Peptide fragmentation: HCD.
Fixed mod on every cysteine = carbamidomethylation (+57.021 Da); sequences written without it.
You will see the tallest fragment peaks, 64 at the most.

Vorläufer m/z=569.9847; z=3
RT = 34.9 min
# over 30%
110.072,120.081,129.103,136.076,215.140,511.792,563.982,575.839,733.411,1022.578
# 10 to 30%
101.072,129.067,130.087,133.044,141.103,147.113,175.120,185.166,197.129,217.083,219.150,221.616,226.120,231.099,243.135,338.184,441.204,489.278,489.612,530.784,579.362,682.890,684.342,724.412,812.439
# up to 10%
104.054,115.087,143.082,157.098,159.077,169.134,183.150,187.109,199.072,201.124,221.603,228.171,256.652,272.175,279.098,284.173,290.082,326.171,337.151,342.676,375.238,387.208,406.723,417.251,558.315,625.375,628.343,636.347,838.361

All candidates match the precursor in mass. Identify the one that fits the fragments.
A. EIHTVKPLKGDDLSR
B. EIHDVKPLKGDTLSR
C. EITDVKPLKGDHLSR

Answer: C
b and y ions with a match: 4 for A, 4 for B and 14 for C.

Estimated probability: 99%
Identified fragments:
215.14 → a2
511.79 → y9 2+
1022.58 → y9
733.41 → y13 2+
575.84 → y10 2+
563.98 → precursor-H2O 3+
110.07 → immonium H
684.34 → y6
175.12 → y1
489.61 → y13 3+ 13C
682.89 → y12 2+
724.41 → y13-H2O 2+
338.18 → internal-HLS
812.44 → y7
217.08 → internal-TD
441.20 → b4-H2O
489.28 → y13 3+
243.14 → b2
342.68 → y6 2+
406.72 → y7 2+
256.65 → y4 2+
375.24 → y3
326.17 → b3-H2O
625.38 → y11 2+
228.17 → internal-VK
201.12 → internal-LS
199.07 → internal-TD-H2O